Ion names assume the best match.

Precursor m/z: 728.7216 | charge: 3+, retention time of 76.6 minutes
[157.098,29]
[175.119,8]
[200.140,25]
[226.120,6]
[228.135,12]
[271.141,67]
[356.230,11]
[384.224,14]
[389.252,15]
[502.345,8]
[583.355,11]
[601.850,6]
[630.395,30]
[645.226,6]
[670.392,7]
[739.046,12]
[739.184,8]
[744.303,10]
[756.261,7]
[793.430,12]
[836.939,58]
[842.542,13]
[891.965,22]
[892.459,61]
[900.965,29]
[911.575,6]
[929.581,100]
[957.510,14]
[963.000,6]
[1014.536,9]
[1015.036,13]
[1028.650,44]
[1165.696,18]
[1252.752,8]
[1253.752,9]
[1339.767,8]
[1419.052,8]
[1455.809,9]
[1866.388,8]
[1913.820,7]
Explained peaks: 175.119 (y1) | 389.252 (y3) | 630.395 (y5) | 842.542 (y7) | 929.581 (y8) | 1028.650 (y9) | 1165.696 (y10) | 583.355 (y10++) | 1252.752 (y11) | 1339.767 (y12) | 670.392 (y12++) | 793.430 (y14++) | 836.939 (y15++) | 900.965 (y16++) | 957.510 (y17++) | 1014.536 (y18++) | 157.098 (b2) | 271.141 (b3) | 384.224 (b4) | 356.230 (y6-H2O++) | 911.575 (y8-H2O) | 891.965 (y16-H2O++) | 892.459 (y16-NH3++) | 200.140 (internal NL-CO) | 228.135 (internal NL) | 1015.036 (y18++ isotope) | 1253.752 (y11 isotope)
Likeliest peptide: GVNLQSMDSSHVSLVQLTLR (confident, 99%)
Modifications: none
Chemical formula: C92H158N28O31S
Theoretical neutral mass: 2183.1369 Da
Mass error: +2.8 ppm
Matched intensity: 86%
Backbone bonds with an ion: 14 of 19
Peptide ends: one end was not made by the enzyme
Residues the ladder does not order: G1-V2, M7-D8, L14-V15, Q16-L17, T18-L19

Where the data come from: Recorded for this sample: organism: Schmidingerella; strain: SPMC 176; material: shells; medium: artificial seawater with f/2 medium, fed Heterocapsa triquetra and Isochrysis galbana; extract: proteinase K then trypsin digest. Peptides were generated by digestion with trypsin. Spectra from Q Exactive, fragmentation method HCD.